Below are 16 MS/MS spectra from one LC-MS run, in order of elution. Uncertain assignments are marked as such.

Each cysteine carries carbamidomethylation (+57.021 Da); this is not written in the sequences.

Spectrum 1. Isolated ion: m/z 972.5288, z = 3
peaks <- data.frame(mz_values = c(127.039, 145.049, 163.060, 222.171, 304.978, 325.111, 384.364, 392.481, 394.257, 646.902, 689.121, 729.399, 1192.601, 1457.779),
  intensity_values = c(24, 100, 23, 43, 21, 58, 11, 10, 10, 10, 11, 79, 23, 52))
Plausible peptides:
1) QDDSPPRPIIGPALPPGFIKSPQKNDK selected as M+3: 0.60
Fragment assignments:
ion	m/z
y6	729.399
b14	1457.779

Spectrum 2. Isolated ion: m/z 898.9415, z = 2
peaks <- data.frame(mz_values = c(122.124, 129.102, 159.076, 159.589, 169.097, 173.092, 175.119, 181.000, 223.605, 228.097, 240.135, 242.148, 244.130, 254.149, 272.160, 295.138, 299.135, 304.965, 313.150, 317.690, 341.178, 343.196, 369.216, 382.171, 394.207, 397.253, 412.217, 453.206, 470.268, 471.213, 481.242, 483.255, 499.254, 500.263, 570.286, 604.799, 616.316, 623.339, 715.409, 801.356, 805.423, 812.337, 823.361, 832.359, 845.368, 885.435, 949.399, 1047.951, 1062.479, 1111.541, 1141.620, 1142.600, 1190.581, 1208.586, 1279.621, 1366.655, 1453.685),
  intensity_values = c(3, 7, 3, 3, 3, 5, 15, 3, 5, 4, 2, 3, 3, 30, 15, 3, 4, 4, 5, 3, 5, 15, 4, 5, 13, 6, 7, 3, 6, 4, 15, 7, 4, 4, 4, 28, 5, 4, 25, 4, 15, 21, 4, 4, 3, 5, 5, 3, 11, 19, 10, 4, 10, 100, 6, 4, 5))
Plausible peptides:
1) ATVASSAPPESSGAADHLK selected as M+1: 0.99
Backbone bonds with an ion: 9 of 18; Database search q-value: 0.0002
Fragment assignments:
ion	m/z
y3	397.253
y9	885.435
y11	1111.541
y12	1208.586
y12(2+)	604.799
y13	1279.621
y14	1366.655
y15	1453.685
b2	173.092
b3	272.160
b4	343.196
y1-H2O	129.102
y12-H2O	1190.581
b3-H2O	254.149
b5-H2O	412.217
b6-H2O	499.254
b7-H2O	570.286
internal AS	159.076
internal AP	169.097

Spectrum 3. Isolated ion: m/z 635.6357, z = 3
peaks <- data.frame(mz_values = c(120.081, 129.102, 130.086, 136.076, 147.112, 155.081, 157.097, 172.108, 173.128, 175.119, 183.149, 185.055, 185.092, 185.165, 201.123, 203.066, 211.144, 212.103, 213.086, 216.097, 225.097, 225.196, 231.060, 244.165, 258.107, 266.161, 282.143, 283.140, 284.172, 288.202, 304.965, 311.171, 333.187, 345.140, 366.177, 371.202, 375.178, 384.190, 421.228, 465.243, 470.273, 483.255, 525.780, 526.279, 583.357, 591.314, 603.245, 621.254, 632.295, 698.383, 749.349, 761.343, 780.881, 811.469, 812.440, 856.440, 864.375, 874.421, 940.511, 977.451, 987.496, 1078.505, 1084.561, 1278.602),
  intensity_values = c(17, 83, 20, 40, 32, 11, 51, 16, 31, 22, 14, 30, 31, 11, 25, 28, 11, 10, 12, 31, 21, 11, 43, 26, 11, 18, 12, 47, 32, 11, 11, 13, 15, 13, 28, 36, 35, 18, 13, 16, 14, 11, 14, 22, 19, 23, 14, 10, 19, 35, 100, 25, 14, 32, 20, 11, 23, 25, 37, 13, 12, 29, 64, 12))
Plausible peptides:
1) DDLPGQTVTLDPACHHK selected as M+1: 0.99
Backbone bonds with an ion: 9 of 16; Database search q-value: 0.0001
Fragment assignments:
ion	m/z
y1	147.112
y2	284.172
y3	421.228
y6	749.349
y6(2+)	375.178
y7	864.375
y8	977.451
y9	1078.505
y14(2+)	780.881
b2	231.060
y1-H2O	129.102
y1-NH3	130.086
y2-H2O	266.161
a2	203.066
internal PGQ	283.140
internal PGQTV	483.255
internal PACHH	603.245

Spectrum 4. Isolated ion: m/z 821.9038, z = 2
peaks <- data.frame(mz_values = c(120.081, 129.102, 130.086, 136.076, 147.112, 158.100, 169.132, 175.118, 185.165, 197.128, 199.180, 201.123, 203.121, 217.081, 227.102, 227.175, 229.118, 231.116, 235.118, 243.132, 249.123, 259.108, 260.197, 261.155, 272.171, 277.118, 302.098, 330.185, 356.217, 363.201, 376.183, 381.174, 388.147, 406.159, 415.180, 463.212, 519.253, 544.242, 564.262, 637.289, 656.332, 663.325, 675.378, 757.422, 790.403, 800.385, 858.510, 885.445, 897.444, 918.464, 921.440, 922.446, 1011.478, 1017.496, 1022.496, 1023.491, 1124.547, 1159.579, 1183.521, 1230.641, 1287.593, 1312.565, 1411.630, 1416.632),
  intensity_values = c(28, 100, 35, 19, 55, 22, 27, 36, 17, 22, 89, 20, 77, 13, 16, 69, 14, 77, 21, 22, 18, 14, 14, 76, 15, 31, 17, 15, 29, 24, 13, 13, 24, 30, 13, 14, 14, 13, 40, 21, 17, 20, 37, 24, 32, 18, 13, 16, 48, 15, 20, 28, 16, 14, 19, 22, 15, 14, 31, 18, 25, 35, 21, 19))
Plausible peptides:
1) ILEFENPHVTSN(deam)NK: 0.90
2) ILEFENPHVTSNN(deam)K: 0.10
Backbone bonds with an ion: 11 of 13; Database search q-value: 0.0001
Fragment assignments (top candidate):
ion	m/z
y1	147.112
y2	261.155
y3	376.183
y4	463.212
y5	564.262
y6	663.325
y7	800.385
y8	897.444
y9	1011.478
y11	1287.593
y12	1416.632
b2	227.175
b3	356.217
y1-H2O	129.102
y1-NH3	130.086
a2	199.180
internal EFE-H2O	388.147
internal EFE	406.159
internal PHVTSN(deam)	637.289
immonium F	120.081

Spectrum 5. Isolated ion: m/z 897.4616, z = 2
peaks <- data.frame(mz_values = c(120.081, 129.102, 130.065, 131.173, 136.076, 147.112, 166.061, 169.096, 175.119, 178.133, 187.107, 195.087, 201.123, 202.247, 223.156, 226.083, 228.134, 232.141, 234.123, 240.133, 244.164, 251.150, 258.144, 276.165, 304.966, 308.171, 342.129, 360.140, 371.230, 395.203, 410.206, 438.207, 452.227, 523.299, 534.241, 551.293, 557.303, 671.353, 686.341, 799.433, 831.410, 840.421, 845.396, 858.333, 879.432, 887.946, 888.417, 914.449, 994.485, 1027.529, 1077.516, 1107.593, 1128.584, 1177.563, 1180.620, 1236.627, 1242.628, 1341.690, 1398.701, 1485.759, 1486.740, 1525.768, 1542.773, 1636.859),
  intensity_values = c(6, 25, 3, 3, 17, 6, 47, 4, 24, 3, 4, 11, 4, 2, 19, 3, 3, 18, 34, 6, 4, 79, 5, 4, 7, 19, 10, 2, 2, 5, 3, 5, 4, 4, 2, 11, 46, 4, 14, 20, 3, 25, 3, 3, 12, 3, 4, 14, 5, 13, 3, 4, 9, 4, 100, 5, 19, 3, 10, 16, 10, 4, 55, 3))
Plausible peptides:
1) IHGSGVNTLDIEPVEGR selected as M+1: 0.99
Backbone bonds with an ion: 14 of 16; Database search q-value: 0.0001
Fragment assignments:
ion	m/z
y1	175.119
y2	232.141
y5	557.303
y6	686.341
y7	799.433
y8	914.449
y9	1027.529
y10	1128.584
y11	1242.628
y12	1341.690
y12(2+)	671.353
y13	1398.701
y14	1485.759
y15	1542.773
y16(2+)	840.421
b2	251.150
b3	308.171
b4	395.203
b5	452.227
b6	551.293
b10	994.485
b11	1107.593
b12	1236.627
y15-NH3	1525.768
y16-H2O(2+)	831.410
a2	223.156
a6	523.299
p-H2O(2+)	887.946
internal HG	195.087

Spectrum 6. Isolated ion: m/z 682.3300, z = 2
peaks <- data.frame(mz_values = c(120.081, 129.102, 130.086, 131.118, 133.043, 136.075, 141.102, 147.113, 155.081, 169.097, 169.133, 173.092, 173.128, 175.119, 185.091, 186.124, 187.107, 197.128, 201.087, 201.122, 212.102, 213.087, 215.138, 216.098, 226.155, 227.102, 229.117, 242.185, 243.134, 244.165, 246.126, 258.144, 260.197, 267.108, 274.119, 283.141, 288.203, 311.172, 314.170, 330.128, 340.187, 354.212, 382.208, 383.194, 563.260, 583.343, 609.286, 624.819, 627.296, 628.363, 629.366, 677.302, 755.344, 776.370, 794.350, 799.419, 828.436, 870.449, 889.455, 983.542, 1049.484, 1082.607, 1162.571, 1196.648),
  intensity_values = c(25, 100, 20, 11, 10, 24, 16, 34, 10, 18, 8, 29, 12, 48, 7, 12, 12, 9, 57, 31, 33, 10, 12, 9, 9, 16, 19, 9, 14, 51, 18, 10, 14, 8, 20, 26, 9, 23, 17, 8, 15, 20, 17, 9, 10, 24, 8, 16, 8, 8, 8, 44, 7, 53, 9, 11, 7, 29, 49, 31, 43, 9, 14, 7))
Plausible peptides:
1) AELCLVNCVER selected as M+1: 0.99
Backbone bonds with an ion: 7 of 10; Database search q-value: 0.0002
Fragment assignments:
ion	m/z
y1	175.119
y4	563.260
y5	677.302
y6	776.370
y7	889.455
y8	1049.484
y9	1162.571
b2	201.087
b3	314.170
a2	173.092
immonium C(cam)	133.043

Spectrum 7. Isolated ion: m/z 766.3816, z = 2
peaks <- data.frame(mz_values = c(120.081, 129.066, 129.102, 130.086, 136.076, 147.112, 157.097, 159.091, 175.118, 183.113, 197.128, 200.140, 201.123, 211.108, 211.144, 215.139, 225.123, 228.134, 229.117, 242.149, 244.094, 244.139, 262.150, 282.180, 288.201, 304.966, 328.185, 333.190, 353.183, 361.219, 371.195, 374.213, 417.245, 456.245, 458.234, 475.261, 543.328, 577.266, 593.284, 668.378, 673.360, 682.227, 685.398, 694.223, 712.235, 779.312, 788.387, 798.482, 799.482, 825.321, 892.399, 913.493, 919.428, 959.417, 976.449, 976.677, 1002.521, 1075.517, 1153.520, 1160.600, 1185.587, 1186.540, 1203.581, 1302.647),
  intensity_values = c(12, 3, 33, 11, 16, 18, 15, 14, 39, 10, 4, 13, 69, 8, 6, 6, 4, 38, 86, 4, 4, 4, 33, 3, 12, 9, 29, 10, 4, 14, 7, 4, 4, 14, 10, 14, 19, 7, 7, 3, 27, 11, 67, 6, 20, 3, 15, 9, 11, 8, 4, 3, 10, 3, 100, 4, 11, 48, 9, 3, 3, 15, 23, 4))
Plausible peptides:
1) DLVQVGMDQQELR selected as M+1: 0.99
Backbone bonds with an ion: 10 of 12; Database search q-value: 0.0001
Fragment assignments:
ion	m/z
y1	175.118
y2	288.201
y3	417.245
y5	673.360
y6	788.387
y7	919.428
y8	976.449
y9	1075.517
y10	1203.581
y11	1302.647
b2	229.117
b3	328.185
b4	456.245
y8-NH3	959.417
y10-NH3	1186.540
y10-H2O(2+)	593.284
b2-H2O	211.108
a2	201.123
internal VG-CO	129.102
internal VG	157.097
internal VQ-CO	200.140
internal VQ	228.134
internal DQ	244.094

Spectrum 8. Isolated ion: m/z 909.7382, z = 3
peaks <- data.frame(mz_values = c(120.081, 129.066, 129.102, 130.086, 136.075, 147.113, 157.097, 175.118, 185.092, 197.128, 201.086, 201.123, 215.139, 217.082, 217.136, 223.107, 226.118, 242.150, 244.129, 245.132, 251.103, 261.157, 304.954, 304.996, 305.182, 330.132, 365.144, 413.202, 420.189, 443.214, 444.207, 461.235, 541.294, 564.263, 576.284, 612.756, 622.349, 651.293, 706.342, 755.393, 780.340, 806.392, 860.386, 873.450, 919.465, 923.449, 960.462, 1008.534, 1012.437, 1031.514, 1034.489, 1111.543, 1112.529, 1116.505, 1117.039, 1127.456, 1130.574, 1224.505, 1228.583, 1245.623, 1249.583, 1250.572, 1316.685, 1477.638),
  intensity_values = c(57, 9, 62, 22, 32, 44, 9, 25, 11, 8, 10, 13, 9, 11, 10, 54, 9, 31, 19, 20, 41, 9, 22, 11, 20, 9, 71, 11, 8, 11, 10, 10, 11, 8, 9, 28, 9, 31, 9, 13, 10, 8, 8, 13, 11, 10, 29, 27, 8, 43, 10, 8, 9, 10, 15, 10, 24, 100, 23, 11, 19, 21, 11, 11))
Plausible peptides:
1) SYNMPSLDKVDGPVPSEMESSGN(deam)GTK: 0.85
Backbone bonds with an ion: 10 of 25; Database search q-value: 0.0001
Fragment assignments:
ion	m/z
y1	147.113
y3	305.182
y6	564.263
y7	651.293
y8	780.340
y11	1127.456
y12	1224.505
y12(2+)	612.756
y15	1477.638
b2	251.103
b3	365.144
b11	1250.572
y1-H2O	129.102
y1-NH3	130.086
a2	223.107
internal PS-CO	157.097
internal PS	185.092
internal PV	197.128
internal SL	201.123
internal SE	217.082
internal DK	244.129
internal PSLD	413.202
internal PSLDK	541.294
immonium Y	136.075

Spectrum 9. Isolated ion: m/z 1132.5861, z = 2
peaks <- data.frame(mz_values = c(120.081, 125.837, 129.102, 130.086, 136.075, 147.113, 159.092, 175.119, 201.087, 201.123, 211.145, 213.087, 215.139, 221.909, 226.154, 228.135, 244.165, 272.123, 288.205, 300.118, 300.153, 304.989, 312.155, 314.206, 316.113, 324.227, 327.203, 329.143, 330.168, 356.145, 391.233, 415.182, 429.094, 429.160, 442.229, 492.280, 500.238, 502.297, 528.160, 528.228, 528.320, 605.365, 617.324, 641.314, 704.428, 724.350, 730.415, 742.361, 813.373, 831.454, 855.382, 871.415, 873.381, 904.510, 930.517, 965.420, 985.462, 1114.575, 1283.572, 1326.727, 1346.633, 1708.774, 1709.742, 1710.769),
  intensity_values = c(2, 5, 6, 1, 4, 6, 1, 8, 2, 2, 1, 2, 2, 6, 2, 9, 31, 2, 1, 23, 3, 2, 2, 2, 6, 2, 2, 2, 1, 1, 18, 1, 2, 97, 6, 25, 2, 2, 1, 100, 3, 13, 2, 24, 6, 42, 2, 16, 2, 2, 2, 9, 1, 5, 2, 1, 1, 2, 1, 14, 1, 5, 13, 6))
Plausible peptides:
1) VLNGPDGEGVPEAVVTLN(deam)NQIK: 0.85
Backbone bonds with an ion: 8 of 21; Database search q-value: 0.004
Fragment assignments:
ion	m/z
y1	147.113
y4	502.297
y5	617.324
y6	730.415
y7	831.454
y8	930.517
y12	1326.727
b3	327.203
y1-H2O	129.102
y1-NH3	130.086

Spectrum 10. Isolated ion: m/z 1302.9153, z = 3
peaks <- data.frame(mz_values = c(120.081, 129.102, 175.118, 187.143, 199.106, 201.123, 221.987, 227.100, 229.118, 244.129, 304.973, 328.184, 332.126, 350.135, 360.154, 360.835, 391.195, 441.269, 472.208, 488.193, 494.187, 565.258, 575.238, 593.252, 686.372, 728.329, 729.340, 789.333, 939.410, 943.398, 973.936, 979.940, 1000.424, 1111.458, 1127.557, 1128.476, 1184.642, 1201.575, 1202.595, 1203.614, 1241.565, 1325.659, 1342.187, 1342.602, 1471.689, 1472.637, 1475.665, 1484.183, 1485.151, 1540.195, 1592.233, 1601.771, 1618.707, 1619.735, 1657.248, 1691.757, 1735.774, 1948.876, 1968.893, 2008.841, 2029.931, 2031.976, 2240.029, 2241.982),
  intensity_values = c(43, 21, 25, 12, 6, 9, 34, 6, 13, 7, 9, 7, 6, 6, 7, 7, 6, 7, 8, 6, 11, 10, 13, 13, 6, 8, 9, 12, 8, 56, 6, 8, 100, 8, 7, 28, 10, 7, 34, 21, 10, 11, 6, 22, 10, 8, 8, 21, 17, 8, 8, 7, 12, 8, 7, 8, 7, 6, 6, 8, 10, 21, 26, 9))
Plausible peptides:
1) FSDSGVESEPSSFATHPNPEIAFETLQGPGPCNNER selected as M+2: 0.90
Backbone bonds with an ion: 14 of 35; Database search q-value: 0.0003
Fragment assignments:
ion	m/z
y1	175.118
y6	789.333
y8	943.398
y8(2+)	472.208
y9	1000.424
y10	1128.476
y11	1241.565
y12	1342.602
y14	1618.707
y20	2240.029
y27(2+)	1484.183
y29(2+)	1592.233
b3	350.135
b5	494.187
b6	593.252
y10-NH3	1111.458
y27-NH3(2+)	1475.665
y28-NH3(2+)	1540.195
b3-H2O	332.126
b6-H2O	575.238
b33-NH3(2+)	1735.774
a6	565.258
internal EP-CO	199.106
internal VE-CO	201.123
internal EP	227.100
internal VE	229.118
internal SGV	244.129
immonium F	120.081

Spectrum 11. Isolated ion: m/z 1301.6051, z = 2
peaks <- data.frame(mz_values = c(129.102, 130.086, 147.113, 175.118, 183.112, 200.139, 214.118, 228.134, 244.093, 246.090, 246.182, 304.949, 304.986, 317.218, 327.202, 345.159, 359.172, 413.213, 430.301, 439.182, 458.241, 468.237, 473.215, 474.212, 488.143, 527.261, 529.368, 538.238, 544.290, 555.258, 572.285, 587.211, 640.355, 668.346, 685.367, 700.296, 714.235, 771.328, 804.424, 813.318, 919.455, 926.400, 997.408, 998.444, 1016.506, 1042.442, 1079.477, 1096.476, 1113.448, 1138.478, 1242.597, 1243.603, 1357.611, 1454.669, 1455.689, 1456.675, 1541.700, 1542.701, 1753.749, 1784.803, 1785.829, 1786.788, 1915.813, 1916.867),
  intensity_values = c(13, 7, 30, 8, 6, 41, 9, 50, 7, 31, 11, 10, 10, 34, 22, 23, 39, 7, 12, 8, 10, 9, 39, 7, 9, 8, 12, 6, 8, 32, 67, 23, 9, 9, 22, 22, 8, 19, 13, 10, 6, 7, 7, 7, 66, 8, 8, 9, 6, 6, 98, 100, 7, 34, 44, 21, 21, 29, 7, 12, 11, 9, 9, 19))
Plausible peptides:
1) NLMNVLMNESPDPEPDCDVLAVK selected as M+2: 0.99
Backbone bonds with an ion: 18 of 22; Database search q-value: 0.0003
Fragment assignments:
ion	m/z
y1	147.113
y2	246.182
y3	317.218
y4	430.301
y5	529.368
y7	804.424
y8	919.455
y9	1016.506
y11	1242.597
y12	1357.611
y13	1454.669
y14	1541.700
y16	1784.803
y17	1915.813
b2	228.134
b3	359.172
b4	473.215
b5	572.285
b6	685.367
y1-H2O	129.102
y1-NH3	130.086
b5-NH3	555.258
b6-NH3	668.346
a2	200.139
a5	544.290
internal NV	214.118
internal NE	244.093
internal MN	246.090
internal NVL	327.202
internal MNV	345.159
internal PDPE	439.182
internal LMNV	458.241
internal PDCD	488.143
internal PDCDV	587.211
internal PDCDVL	700.296
internal PEPDCD	714.235
y11 M+1	1243.603
y14 M+1	1542.701

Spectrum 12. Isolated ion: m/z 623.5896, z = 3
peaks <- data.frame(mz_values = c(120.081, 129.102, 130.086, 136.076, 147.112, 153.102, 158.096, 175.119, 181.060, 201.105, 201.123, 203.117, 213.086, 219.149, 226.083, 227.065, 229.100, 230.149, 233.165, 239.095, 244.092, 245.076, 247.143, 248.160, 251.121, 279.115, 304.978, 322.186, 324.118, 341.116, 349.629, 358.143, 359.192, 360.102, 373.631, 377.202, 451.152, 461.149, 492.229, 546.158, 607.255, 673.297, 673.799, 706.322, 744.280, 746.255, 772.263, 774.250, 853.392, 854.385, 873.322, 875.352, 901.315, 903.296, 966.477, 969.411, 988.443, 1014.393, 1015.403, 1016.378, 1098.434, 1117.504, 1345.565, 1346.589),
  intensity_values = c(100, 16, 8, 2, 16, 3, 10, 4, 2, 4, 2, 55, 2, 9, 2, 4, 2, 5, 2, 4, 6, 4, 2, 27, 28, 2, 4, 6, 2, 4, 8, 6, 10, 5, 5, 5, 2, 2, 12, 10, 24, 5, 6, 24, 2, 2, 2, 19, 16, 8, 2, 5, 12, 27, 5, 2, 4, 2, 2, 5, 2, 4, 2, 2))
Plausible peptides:
1) FMQDPMEIFVDDETK, carrying an aluminium ion in place of three protons (+23.958 Da) at an undetermined site: 0.90
Fragment assignments:
ion	m/z
y1	147.112
y2	248.160
y3	377.202
y4	492.229
y5	607.255
y6	706.322
y7	853.392
y8	966.477
b2	279.115
b4	546.158
b6	774.250
b7	903.296
b8	1016.378
y1-H2O	129.102
y1-NH3	130.086
y2-H2O	230.149
y3-H2O	359.192
a2	251.121
a6	746.255
internal PM-CO	201.105
internal FV-CO	219.149
internal DE-H2O	227.065
internal PM	229.100
internal DE	245.076
internal FV	247.143
internal PME	358.143
internal DDE	360.102
internal DDET	461.149
immonium F	120.081

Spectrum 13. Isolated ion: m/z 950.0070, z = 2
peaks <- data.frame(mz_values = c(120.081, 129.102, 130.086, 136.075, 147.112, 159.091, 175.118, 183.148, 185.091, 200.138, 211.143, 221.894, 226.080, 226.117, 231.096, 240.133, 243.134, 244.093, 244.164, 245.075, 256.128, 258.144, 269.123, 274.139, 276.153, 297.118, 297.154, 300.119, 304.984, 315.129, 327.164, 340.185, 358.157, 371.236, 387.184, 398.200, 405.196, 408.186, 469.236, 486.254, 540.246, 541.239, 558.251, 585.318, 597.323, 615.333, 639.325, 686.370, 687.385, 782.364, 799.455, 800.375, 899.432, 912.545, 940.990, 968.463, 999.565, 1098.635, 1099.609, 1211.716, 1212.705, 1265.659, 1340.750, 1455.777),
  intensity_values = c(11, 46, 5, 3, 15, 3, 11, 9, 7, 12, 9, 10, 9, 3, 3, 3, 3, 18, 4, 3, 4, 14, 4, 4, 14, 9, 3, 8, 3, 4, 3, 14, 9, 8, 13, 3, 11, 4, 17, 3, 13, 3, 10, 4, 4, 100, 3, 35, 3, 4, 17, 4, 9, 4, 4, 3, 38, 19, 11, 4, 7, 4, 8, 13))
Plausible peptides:
1) ENAKDELVSLLAPLEEK selected as M+1: 0.99
Backbone bonds with an ion: 14 of 16; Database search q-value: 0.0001
Fragment assignments:
ion	m/z
y1	147.112
y2	276.153
y3	405.196
y5	615.333
y6	686.370
y7	799.455
y8	912.545
y9	999.565
y10	1098.635
y11	1211.716
y12	1340.750
y13	1455.777
b2	244.093
b3	315.129
b5	558.251
b7	800.375
b8	899.432
y1-H2O	129.102
y1-NH3	130.086
y2-H2O	258.144
y3-H2O	387.184
y5-H2O	597.323
b2-H2O	226.080
b3-H2O	297.118
b5-H2O	540.246
b7-H2O	782.364
b9-H2O	968.463
b12-H2O	1265.659
p-NH3(2+)	940.990
internal PL-CO	183.148
internal AK	200.138
internal PL	211.143
internal EL	243.134
internal DE	245.075
internal PLE	340.185
internal DEL	358.157
internal KDEL	486.254

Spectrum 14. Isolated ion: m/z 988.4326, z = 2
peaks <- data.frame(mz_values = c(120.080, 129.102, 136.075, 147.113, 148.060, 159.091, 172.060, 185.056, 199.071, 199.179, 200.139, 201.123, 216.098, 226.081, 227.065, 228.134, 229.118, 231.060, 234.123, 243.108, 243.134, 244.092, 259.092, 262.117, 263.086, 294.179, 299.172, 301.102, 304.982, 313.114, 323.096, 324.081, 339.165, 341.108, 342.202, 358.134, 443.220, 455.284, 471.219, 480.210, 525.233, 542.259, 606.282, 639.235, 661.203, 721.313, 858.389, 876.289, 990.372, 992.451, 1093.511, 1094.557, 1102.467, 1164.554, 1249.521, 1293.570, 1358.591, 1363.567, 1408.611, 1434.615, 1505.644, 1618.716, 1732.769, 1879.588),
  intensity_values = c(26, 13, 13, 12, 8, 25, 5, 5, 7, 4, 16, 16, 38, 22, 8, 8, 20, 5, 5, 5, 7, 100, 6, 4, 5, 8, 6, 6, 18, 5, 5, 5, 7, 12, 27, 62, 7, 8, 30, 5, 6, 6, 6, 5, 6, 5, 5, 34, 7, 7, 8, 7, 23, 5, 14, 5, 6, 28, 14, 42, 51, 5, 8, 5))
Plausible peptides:
1) NENLAANFLLSQNFDDE plus a sodium ion in place of a proton (+21.982 Da), site not determined: 0.90
Fragment assignments:
ion	m/z
y1	148.060
y2	263.086
y5	661.203
y7	876.289
y9	1102.467
y10	1249.521
y11	1363.567
y12	1434.615
y13	1505.644
y14	1618.716
y15	1732.769
b2	244.092
b3	358.134
b4	471.219
b5	542.259
b2-H2O	226.081
b2-NH3	227.065
b3-NH3	341.108
b5-NH3	525.233
a2	216.098
a4	443.220
internal NL-CO	200.139
internal LS	201.123
internal NL	228.134
internal NF-CO	234.123
internal QN	243.108
internal NF	262.117
internal NLA	299.172
immonium F	120.080

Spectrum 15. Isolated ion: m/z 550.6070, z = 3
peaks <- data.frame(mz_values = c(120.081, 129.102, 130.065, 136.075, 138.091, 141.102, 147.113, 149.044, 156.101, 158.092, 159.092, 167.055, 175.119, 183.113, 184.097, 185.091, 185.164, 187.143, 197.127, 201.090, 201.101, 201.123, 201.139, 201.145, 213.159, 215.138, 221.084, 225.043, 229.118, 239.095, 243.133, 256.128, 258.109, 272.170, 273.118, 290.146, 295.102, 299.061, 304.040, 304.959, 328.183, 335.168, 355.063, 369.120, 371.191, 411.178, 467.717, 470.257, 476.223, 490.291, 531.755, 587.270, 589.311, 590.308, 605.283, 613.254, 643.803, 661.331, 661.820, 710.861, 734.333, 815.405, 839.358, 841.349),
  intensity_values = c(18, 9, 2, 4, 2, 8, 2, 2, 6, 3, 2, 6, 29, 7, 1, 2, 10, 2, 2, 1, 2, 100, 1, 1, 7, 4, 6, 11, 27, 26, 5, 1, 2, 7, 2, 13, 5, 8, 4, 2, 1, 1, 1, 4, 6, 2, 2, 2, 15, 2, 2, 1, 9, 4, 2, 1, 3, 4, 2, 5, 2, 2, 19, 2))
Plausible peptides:
1) DLVLEQIPEIWDR + an aluminium ion in place of three protons (+23.958 Da) (site open): 0.90
Fragment assignments:
ion	m/z
y1	175.119
y2	290.146
y3	476.223
y4	589.311
y6	839.358
y9(2+)	605.283
y10(2+)	661.820
b2	229.118
b3	328.183
y1-NH3	158.092
y2-NH3	273.118
y6-H2O(2+)	411.178
y7-H2O(2+)	467.717
y8-H2O(2+)	531.755
a2	201.123
internal LV-CO	185.164
internal LV	213.159
internal LE-CO	215.138
internal LE	243.133
internal EQ	258.109
internal LEQ	371.191
internal VLEQ	470.257
immonium W	159.092

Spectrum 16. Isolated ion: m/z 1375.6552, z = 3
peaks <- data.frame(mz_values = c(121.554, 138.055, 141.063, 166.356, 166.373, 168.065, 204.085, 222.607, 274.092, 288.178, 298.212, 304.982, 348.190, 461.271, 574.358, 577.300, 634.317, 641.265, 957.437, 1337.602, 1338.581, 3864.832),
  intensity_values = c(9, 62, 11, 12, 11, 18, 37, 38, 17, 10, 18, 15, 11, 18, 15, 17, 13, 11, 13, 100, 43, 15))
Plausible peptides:
1) ALLYLPIAPEVEDPEENPYGPPPDAVPSSLMDEGASSEK selected as M+1: 0.60
Fragment assignments:
ion	m/z
y13	1337.602
y19(2+)	957.437
b3	298.212
b4	461.271
b5	574.358
internal PPPDAV	577.300

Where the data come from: Taxonomy: Mus musculus. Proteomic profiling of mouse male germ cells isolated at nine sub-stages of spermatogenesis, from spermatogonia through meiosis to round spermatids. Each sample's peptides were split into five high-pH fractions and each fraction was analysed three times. Sample details: material: male germ cells; time: round spermatids; fraction: fraction 1. The protease here was trypsin. Acquired on Q Exactive HF with HCD.